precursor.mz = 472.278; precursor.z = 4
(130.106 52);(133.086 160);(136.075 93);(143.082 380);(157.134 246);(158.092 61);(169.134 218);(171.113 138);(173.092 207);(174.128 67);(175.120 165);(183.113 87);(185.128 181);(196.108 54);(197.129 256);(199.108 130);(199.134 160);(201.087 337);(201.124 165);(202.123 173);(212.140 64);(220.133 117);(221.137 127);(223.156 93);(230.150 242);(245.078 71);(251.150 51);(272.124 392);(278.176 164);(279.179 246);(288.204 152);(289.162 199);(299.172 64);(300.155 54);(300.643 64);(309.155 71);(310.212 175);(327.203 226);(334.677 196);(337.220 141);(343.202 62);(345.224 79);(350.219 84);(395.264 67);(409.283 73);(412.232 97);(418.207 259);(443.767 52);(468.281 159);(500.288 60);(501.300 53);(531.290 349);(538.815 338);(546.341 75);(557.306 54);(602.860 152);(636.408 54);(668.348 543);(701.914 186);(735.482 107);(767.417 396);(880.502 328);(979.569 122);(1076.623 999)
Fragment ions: y10 1076.62; y6 668.35; y7 767.42; AAE internal 272.12; AA internal 143.08; y5 531.29; y10²⁺ 538.82; AE internal 201.09; y8 880.50; y4 418.21; VP internal 197.13; a2 157.13; TK internal 230.15; PTK internal 327.20; VP-CO internal 169.13; AE-CO internal 173.09; y3 289.16; y6²⁺ 334.68; y13²⁺ 701.91; b2 185.13; PVI internal 310.21; y1 175.12; y13³⁺ 468.28; y11²⁺ 602.86; PT-CO internal 171.11; PT internal 199.11; y9 979.57; HI-CO internal 223.16; IVH internal 350.22; PVIVH internal 546.34; PVIV internal 409.28; TK-H2O internal 212.14; y1-NH3 158.09; AEV internal 300.16; PTKPVI internal 636.41; y14³⁺ 501.30; HI internal 251.15
What it could be:
  IAAEVPTKPVIVHIEGGR (99%)
Elemental formula: C85H144N24O24
Calculated mass: 1885.0785 Da
Cleavages seen: 13 of 17
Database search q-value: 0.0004
Species: Mycolicibacterium smegmatis
Order not fixed by the main ion series: I1-A2, A3-E4, P6-T7

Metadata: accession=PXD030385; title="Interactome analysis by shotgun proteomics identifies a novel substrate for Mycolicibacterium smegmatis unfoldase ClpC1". Species sampled: Mycolicibacterium smegmatis MC2 155. The sample: strain: MC2155; treatment: anti-FLAG co-immunoprecipitation. Peptides were produced with trypsin as the protease. Instrument used: Q Exactive.